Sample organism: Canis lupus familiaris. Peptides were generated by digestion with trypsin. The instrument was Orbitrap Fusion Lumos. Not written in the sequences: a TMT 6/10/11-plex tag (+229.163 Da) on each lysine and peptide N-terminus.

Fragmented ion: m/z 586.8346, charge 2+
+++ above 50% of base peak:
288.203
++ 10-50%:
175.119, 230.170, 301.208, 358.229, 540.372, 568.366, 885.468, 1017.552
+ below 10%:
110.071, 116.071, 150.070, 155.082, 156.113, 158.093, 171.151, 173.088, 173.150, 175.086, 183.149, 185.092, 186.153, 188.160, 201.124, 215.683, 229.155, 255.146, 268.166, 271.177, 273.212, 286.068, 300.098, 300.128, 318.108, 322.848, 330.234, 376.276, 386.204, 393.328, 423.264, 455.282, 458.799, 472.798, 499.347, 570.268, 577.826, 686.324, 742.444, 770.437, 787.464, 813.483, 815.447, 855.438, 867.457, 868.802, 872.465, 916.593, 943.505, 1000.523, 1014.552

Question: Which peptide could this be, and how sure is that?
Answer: AGPIW(ox)DLR (0.90)

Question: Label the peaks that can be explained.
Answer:
175.119 y1
288.203 y2
815.447 y6
872.465 y7
301.208 b1
358.229 b2
455.282 b3
568.366 b4
770.437 b5
885.468 b6
158.093 y1-NH3
271.177 y2-NH3
386.204 y3-NH3
855.438 y7-NH3
867.457 b6-H2O
273.212 a1
330.234 a2
540.372 a4
742.444 a5
577.826 precursor-H2O^2
155.082 int. GP
268.166 int. GPI
318.108 int. W(ox)D
230.170 tag ion